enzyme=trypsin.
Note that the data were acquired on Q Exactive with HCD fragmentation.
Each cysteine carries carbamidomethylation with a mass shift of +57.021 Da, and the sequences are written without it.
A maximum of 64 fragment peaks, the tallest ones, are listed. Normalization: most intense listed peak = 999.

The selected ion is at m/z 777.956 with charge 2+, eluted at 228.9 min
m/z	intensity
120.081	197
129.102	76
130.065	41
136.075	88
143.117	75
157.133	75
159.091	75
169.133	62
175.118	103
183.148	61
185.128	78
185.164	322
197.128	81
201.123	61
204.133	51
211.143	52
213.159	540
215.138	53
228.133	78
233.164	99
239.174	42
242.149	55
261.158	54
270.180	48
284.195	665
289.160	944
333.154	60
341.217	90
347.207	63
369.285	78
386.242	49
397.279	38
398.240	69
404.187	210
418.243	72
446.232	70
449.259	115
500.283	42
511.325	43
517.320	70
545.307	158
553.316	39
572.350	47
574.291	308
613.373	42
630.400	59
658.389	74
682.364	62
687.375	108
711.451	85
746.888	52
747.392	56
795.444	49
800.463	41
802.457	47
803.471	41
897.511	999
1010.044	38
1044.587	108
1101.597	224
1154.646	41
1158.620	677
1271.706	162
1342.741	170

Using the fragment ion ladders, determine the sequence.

Precursor: m/z 777.956; charge: 2+; neutral mass: 1553.897 Da.

y-ion ladder, read starting at the C-terminus, from H2O plus a proton (19.018):
y1 175.118: +156.100 = R
y2 289.160: +114.042 = N
y3 404.187: +115.027 = maybe D
y5 574.291: +170.104 = tentatively A + V, or G + L/I, order unknown
y6 687.375: +113.084 = L/I
y7 800.463: +113.088 = L/I
y8 897.511: +97.048 = P
y9 1044.587: +147.076 = F
y10 1101.597: +57.010 = G
y11 1158.620: +57.023 = G
y12 1271.706: +113.086 = L/I
y13 1342.741: +71.035 = A
Remaining mass between the last y ion and MH+: 212.16 = tentatively L/I + V, order unknown

The b-ion series, read from the N-terminus, with a start of 1.007 (one proton):
b2 213.159: +212.152 = tentatively L/I + V, order unknown
b3 284.195: +71.036 = A
b4 397.279: +113.084 = L/I
b(n) 511.325: +114.046 = maybe N, or G + G
b(n) 658.389: +147.064 = F

These steps get as far as [212.152]ALGGFPLL[170.104][115.027]NR, leaving the gaps open. Read L as L or I.

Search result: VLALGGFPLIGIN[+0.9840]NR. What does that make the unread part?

212.152 Da is VL, whose residues add up to 212.152.
170.104 Da is GI, whose residues add up to 170.106.
115.027 Da is N[+0.9840], whose residues add up to 115.027.
Total: 1553.893 Da calculated, 1553.897 Da from the precursor.

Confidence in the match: secure, 98%
Explained peaks:
* 175.12 = y1
* 289.16 = y2
* 404.19 = y3
* 574.29 = y5
* 687.38 = y6
* 800.46 = y7
* 897.51 = y8
* 449.26 = y8 2+
* 1044.59 = y9
* 1101.60 = y10
* 1158.62 = y11
* 1271.71 = y12
* 1342.74 = y13
* 213.16 = b2
* 284.20 = b3
* 397.28 = b4
* 511.33 = b6
* 658.39 = b7
* 185.16 = a2
* 369.29 = a4
* 157.13 = internal-LA-CO
* 183.15 = internal-PL-CO
* 185.13 = internal-LA
* 211.14 = internal-PL
* 228.13 = internal-LGG
* 242.15 = internal-ALG
* 120.08 = imm(F)